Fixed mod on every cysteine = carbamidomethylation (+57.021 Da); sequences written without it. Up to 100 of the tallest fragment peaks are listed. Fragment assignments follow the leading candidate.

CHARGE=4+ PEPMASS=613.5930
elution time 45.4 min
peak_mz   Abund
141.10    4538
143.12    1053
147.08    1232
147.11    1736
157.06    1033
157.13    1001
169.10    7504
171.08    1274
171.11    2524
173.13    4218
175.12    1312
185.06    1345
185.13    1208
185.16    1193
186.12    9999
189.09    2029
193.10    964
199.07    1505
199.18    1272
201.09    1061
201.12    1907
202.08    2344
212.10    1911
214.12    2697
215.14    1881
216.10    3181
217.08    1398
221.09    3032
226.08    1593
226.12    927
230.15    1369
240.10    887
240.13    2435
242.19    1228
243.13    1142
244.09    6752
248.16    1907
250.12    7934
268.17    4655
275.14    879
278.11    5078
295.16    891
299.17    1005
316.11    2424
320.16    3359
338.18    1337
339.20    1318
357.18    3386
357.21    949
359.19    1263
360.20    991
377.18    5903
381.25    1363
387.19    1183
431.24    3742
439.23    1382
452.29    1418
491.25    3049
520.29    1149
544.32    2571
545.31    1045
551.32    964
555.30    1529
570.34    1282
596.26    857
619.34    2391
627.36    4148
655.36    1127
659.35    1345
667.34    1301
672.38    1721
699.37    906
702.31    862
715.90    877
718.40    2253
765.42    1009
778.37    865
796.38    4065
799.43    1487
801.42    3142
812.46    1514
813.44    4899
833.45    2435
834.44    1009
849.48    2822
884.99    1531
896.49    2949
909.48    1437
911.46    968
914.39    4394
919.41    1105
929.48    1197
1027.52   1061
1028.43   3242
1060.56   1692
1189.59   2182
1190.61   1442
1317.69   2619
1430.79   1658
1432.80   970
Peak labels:
147.11,y1 +K
248.16,y2 +T
491.25,y4 +DQ
619.34,y5 +K
718.40,y6 +V
1060.56,y9 +NID
1189.59,y10 +E
1317.69,y11 +K
659.35,y11 2+
1430.79,y12 +I
715.90,y12 2+
765.42,y13 2+ +V
849.48,y15 2+ +PA
884.99,y16 2+ +A
214.12,b2 +NV
230.15,y2-H2O
359.19,y3-NH3
834.44,b8-NH3
186.12,a2
240.13,internal APA
268.17,internal PAV
339.20,internal APAV
357.18,internal NEI
381.25,internal PAVI
Potential peptides:
#1 NVNEIIAPAVIKENIDVKDQTK (confidence 0.99)
Modified residues: none | Theoretical neutral mass: 2450.3381 Da | Mass error: +2.0 ppm | Matched intensity: 26% | Bonds covered: 13 of 21 | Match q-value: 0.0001 | Taxon: Madurella mycetomatis

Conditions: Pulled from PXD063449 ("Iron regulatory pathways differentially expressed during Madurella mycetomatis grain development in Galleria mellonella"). This sample is of Madurella mycetomatis origin. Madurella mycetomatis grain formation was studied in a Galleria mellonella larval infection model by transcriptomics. Recorded for this sample: strain: MM55; material: mycelia; treatment: iron limitation; time: 7 days; medium: iron-deplete yeast nitrogen base with glucose and glutamine, pH 6.5; extract: SDS lysate, FASP tryptic digest. The digesting enzyme was trypsin. Mass spectrometer: Q Exactive. Fragmentation method: HCD.